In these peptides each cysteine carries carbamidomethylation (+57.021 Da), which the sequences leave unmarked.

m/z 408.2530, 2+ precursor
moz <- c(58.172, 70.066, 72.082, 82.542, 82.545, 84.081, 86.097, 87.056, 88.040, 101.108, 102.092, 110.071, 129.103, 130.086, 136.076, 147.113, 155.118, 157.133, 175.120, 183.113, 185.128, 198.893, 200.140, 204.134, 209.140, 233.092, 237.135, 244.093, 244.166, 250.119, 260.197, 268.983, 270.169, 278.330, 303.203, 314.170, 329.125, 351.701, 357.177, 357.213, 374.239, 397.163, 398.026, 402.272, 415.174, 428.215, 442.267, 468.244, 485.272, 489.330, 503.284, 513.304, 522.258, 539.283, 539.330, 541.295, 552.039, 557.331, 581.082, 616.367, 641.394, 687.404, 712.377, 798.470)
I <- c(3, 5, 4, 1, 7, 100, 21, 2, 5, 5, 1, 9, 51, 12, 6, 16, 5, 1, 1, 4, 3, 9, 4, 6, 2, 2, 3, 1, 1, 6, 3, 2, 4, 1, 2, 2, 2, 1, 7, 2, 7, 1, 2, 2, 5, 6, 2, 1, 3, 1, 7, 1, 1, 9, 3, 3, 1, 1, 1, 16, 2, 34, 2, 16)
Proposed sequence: KALENIK
Reliability: 98%
Elemental formula: C36H66N10O11
Calculated mass: 814.4913 Da
Error: +0.2 ppm
Explained intensity: 69%
Bond coverage: 6 of 6
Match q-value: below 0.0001
Observed mass: 814.491 Da
Stretches of unproven order: none
Assignments: y1 +K at 147.113 | y2 +I at 260.197 | y3 +N at 374.239 | y4 +E at 503.284 | y5 +L at 616.367 | y6 +A at 687.404 | b2 +KA at 200.140 | b4 +LE at 442.267 | y1-H2O at 129.103 | y1-NH3 at 130.086 | y3-NH3 at 357.213 | y4-H2O at 485.272 | b2-NH3 at 183.113 | b5-NH3 at 539.283 | a1 at 101.108 | int. ALE at 314.170 | int. LEN at 357.177 | int. ALEN at 428.215 | K-NH3 immonium at 84.081 | L/I immonium at 86.097 | N immonium at 87.056

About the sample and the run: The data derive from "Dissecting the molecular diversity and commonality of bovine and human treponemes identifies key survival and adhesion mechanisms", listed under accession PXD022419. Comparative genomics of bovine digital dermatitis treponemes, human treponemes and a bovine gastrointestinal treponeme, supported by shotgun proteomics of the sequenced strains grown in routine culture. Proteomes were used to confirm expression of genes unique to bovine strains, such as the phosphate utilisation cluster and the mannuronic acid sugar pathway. Experimental condition: organism: Treponema phagedenis; material: cell pellet. The protease used was trypsin. Spectra were acquired on Q Exactive.